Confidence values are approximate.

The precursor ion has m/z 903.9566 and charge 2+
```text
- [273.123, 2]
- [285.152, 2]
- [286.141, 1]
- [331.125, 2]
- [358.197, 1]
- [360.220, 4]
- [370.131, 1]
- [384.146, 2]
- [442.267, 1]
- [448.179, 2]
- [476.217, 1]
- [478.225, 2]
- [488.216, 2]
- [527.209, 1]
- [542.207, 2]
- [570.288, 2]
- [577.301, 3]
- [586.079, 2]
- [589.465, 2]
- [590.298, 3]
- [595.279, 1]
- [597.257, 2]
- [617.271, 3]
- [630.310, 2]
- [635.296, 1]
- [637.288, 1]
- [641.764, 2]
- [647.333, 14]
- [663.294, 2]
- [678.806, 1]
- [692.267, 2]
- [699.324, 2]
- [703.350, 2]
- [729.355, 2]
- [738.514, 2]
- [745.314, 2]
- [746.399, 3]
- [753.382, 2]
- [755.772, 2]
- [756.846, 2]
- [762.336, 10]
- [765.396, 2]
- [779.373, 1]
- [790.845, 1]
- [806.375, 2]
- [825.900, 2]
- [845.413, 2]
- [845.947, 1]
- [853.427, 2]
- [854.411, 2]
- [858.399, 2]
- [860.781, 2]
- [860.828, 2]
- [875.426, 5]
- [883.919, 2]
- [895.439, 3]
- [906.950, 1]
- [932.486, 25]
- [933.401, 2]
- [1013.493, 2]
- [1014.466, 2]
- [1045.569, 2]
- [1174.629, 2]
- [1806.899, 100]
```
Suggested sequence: VGENSFQIWVASENVK (99%)
PTMs: none | Error: +2.1 ppm | Matched intensity: 69% | Bond coverage: 8 of 15 | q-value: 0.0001 | Source protein: Probable dipeptidyl peptidase 3 (YOL057W, Q08225) | Residues: 217-232 | Residues whose order the peaks leave open: N4-Q7, A11-E13, N14-K16
Assigned peaks:
- y3, 360.220
- y6, 647.333
- y7, 746.399
- y8, 932.486
- y9, 1045.569
- y14 2+, 825.900
- y15 2+, 854.411
- b3, 286.141
- b7, 762.336
- b8, 875.426
- y6-NH3, 630.310
- y15-H2O 2+, 845.413
- b7-NH3, 745.314
- b8-NH3, 858.399
- p-NH3 2+, 895.439
- p, 1806.899
- internal ENS, 331.125

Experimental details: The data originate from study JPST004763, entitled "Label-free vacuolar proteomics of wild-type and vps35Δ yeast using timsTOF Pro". Organism of origin: Saccharomyces cerevisiae. Sample details: strain: BY4741; material: isolated vacuoles; genotype: vps35 deletion; time: stationary phase. The peptides result from digestion with trypsin. The mass spectrometer used for acquisition was timsTOF Pro.